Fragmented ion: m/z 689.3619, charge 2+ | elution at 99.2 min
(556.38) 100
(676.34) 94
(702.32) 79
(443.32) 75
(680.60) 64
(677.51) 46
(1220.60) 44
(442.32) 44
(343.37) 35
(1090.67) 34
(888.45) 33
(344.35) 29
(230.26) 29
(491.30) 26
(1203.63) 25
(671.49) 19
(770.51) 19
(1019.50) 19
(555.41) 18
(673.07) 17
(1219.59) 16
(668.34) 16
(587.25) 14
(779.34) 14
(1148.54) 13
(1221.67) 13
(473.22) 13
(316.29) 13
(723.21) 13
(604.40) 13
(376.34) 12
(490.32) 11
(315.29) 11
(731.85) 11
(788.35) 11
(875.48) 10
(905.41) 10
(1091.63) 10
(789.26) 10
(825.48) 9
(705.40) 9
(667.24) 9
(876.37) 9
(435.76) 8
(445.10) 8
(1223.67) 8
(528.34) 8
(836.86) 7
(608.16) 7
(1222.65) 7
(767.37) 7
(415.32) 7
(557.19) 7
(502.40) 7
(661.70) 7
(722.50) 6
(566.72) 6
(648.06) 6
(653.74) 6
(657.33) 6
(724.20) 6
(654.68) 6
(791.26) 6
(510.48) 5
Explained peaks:
676.34 y6
702.32 b4
680.60 precursor-H2O++
677.51 y6 iso1
1090.67 b8
888.45 b6
1203.63 b9
1019.50 b7
587.25 b3
473.22 b2 or y4-NH3
490.32 y4
905.41 y8
Potential peptides:
#1 [TMT6plex]-GWNDSVMALR, near certain, 99%
Modified residues: a TMT 6/10/11-plex tag on the N-terminus; Calculated mass: 1376.7074 Da; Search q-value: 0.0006; Protein: Trichohyalin-plectin-homology domain-containing protein (PAPYR_1412, A0ABQ8USV3); Protein positions: 51-60; Taxon: Paratrimastix pyriformis; Neutral mass: 1376.709 Da; Residues whose order the peaks leave open: G1-W2, S5-V6

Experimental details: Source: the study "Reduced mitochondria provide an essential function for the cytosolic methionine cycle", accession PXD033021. The sample was obtained from Paratrimastix pyriformis. The digest was prepared with trypsin. The measurements used Orbitrap Fusion as the mass spectrometer and CID for fragmentation. Low-resolution MS/MS; allow 0.5 m/z on fragment masses.